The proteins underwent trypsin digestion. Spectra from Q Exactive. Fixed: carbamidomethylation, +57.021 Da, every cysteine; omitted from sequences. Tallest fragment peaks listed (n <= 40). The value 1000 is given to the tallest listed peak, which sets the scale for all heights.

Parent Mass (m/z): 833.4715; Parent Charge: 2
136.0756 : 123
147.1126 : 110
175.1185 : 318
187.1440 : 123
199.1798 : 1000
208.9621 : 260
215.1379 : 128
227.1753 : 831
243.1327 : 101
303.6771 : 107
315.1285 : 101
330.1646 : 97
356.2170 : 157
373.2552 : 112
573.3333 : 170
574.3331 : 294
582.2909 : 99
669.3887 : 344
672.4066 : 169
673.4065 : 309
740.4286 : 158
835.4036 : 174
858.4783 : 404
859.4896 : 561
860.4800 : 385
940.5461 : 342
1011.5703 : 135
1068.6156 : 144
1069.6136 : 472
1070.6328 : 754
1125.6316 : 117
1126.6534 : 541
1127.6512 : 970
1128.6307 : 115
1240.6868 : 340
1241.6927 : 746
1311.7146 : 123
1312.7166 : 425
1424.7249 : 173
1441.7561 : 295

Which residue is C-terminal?
R, arginine.

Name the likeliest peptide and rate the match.
LLEANGPIWVAEVVR
Confidence: 99%

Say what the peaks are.
175.12 (y1), 199.18 (a2), 227.18 (b2), 315.13 (internal-EAN), 356.22 (b3), 373.26 (y3), 573.33 (y5), 672.41 (y6), 858.48 (y7), 1068.62 (y9), 1125.63 (y10)

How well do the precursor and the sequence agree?
Taking 833.4698 as the calculated m/z, the error equals +2.1 ppm.

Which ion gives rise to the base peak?
m/z 199.1798 represents a2, namely the first 2 residues (LL), charge 1+, minus CO.

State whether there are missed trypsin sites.
Missed sites: 0.